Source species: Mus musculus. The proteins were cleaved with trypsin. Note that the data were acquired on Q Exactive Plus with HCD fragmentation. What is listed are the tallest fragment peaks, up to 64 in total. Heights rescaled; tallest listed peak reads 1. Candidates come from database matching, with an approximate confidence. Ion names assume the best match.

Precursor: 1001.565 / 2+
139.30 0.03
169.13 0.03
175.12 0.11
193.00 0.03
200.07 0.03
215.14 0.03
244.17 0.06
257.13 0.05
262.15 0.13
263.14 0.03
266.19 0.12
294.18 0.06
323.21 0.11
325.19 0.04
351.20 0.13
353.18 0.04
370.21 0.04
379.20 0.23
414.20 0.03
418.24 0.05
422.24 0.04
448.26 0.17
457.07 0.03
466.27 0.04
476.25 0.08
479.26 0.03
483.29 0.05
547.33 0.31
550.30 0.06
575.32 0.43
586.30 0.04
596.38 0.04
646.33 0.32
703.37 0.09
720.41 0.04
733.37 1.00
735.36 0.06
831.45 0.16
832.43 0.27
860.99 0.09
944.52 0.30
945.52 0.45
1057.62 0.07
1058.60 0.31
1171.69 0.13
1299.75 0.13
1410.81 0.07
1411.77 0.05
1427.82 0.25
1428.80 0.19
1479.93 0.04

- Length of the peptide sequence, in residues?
  19 residues long.

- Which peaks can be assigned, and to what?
  y1 at 175.12; y2 at 262.15; y4 at 418.24; y6 at 646.33; y7 at 733.37; y8 at 832.43; y9 at 945.52; y10 at 1058.60; y11 at 1171.69; y12 at 1299.75; y13 at 1427.82; y16^2+ at 860.99; b4 at 379.20; b5 at 476.25; b6 at 575.32; b7 at 703.37; b9 at 944.52; b10 at 1057.62; a4 at 351.20; a5 at 448.26; a6 at 547.33; int. QQ at 257.13; int. PPV at 294.18; int. PVQ at 325.19; int. QQI at 370.21; int. PPVQ at 422.24; int. QQII at 483.29; int. PPVQQ at 550.30

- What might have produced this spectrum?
  1) (pyro)-QLGPPVQQIILVSPMGVSR, probability 99%

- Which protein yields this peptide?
  General vesicular transport factor p115 (Uso1, Q9Z1Z0), residues 152 to 170.

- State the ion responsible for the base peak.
  m/z 733.37 is identified as y7, representing the last 7 residues (SPMGVSR), charge 1+.